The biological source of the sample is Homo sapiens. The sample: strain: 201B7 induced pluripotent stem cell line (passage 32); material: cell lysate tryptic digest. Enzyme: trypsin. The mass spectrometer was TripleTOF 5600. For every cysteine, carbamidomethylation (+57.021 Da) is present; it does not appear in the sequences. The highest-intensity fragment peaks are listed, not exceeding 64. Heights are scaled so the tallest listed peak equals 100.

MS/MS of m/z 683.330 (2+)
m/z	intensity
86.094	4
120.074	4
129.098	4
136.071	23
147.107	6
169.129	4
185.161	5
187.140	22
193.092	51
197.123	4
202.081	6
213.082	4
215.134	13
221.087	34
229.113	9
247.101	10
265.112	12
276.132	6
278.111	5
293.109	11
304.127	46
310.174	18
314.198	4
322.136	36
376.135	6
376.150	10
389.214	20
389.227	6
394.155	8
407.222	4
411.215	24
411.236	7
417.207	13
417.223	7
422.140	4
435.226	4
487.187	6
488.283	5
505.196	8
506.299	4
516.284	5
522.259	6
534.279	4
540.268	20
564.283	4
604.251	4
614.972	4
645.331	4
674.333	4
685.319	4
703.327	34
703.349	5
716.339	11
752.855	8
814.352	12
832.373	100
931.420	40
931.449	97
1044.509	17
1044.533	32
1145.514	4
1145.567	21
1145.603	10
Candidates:
- GYTLVEYETYK (prob. 99%)
Modifications: none
Formula: C64H92N12O21
Bonds covered: 7 of 10
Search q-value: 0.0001
Protein match: RNA-binding protein 8A (RBM8A, Q9Y5S9)
Stretches of unproven order: G1-Y2, E8-T9, Y10-K11
Fragment annotation:
y6: 832.373
y7: 931.449
b3-H2O: 304.127
b3: 322.136
y5: 703.327
y8: 1044.533
y9: 1145.567
y4: 540.268
y2: 310.174
b4-H2O: 417.207
y6-H2O: 814.352
y4-H2O: 522.259
b5-H2O: 516.284
y9-H2O++: 564.283
b4: 435.226
prec-H2O++: 674.333
b6-H2O: 645.331
y5-H2O: 685.319
immonium L/I: 86.094